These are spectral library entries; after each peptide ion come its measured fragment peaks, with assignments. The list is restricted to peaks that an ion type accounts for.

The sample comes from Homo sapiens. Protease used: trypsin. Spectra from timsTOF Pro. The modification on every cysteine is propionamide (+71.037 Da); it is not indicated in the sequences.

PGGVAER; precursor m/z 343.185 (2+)
1. 212.105 1 "b3"
2. 287.135 4 "y2-17"
3. 358.175 6 "y3-17"
4. 375.199 7 "y3"
5. 382.210 1 "b5"
6. 474.269 2 "y4"
7. 514.265 2 "y5-17"
8. 531.287 25 "y5"
9. 571.280 5 "y6-17"
10. 588.311 100 "y6"
Probability correct: 99%

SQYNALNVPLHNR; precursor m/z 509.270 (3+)
1. 368.223 7 "y6(2+)"
2. 481.782 8 "y8(2+)"
3. 539.303 18 "y4"
4. 574.330 6 "y10(2+)"
5. 619.330 20 "b11(2+)"
6. 636.356 100 "y5"
7. 647.338 7 "y11-17(2+)"
8. 718.409 7 "y6-17"
9. 735.423 11 "y6"
10. 849.471 44 "y7"
11. 1033.584 11 "y9"
Probability correct: 99%